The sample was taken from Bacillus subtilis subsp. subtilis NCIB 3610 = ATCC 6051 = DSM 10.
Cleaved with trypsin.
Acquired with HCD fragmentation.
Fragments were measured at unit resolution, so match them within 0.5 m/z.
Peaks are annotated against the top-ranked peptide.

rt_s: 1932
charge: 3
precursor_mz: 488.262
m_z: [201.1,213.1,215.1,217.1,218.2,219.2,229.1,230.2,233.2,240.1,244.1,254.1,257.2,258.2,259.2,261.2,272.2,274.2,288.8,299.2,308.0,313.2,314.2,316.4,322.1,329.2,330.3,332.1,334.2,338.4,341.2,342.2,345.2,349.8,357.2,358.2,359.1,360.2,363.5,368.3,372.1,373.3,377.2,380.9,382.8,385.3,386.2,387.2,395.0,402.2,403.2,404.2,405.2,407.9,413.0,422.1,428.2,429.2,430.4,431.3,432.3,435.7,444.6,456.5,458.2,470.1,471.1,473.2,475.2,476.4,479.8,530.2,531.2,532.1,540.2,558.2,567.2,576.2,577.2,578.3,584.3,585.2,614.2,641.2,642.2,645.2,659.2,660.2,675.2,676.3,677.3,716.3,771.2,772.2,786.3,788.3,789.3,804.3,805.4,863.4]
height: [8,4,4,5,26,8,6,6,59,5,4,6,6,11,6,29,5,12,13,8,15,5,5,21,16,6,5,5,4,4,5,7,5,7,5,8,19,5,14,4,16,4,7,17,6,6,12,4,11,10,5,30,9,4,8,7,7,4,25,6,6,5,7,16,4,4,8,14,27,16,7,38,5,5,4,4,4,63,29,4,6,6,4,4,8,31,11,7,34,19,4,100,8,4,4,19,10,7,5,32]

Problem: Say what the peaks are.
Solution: {"y2": 218.2, "y3": 404.2, "y4": 475.2, "y5": 576.2, "y6": 675.2, "y7": 804.3, "b2": 257.2, "b3": 358.2, "b4": 473.2, "b6": 788.3, "b9²⁺": 530.2, "b2-NH3": 240.1, "b3-NH3": 341.2, "y3 13C": 405.2, "y5 13C": 577.2, "y6 13C": 676.3, "b6 13C": 789.3}

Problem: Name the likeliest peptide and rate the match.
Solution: KKTDWEVTAWAK (prob. 0.99)